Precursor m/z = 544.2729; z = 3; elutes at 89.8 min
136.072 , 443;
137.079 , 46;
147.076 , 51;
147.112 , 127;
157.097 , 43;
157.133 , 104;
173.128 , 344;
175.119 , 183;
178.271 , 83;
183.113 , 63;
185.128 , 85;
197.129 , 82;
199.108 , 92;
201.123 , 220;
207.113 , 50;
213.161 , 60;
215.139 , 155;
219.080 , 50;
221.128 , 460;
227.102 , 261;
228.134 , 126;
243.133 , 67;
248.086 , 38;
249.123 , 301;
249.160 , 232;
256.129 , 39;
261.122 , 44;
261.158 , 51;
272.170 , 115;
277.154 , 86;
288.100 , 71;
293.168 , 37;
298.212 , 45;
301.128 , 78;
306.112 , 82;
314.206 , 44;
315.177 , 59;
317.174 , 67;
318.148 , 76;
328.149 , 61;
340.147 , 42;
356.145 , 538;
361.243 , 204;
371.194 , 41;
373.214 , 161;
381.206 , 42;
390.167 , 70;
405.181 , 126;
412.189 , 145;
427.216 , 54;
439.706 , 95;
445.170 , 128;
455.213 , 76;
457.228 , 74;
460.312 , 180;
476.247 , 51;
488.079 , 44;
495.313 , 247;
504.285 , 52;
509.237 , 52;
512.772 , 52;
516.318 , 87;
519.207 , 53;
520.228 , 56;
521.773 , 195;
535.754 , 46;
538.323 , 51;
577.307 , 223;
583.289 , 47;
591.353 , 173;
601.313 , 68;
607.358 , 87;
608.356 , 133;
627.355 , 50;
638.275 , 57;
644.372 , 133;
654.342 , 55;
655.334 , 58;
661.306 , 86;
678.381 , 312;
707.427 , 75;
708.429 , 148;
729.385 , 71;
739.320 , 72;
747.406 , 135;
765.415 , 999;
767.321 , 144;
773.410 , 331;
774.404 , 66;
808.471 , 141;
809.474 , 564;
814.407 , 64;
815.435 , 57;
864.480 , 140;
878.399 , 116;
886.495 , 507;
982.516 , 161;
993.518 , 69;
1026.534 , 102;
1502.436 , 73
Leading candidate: TFYPEEVSSMVLTK - very high
Calculated mass: 1629.7960 Da
Share of listed intensity explained: 35%
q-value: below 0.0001
Neutral mass: 1629.797 Da
Order not fixed by the main ion series: T1-F2, L12-T13
Fragment ions: y1 at 147.112; a2 at 221.128; b2 at 249.123; internal-SSM-18 at 288.100; internal-SSM at 306.112; internal-VLT at 314.206; internal-SMV at 318.148; internal-PEE at 356.145; y3 at 361.243; internal-VSSM at 405.181; b3 at 412.189; internal-PEEV at 455.213; y4 at 460.312; b4 at 509.237; internal-YPEE at 519.207; y5 at 591.353; y11-18^2 at 601.313; b5 at 638.275; y6 at 678.381; y7-18 at 747.406; y7 at 765.415; b6 at 767.321; y8 at 864.480; y9 at 993.518

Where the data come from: The sample: organism: Cuerna striata; material: spermatostyles (pooled from several males); extract: SDS-PAGE gel slice, in-gel tryptic digest; fraction: gel slice 2. Proteolysis: trypsin. The instrument was Orbitrap Fusion Lumos.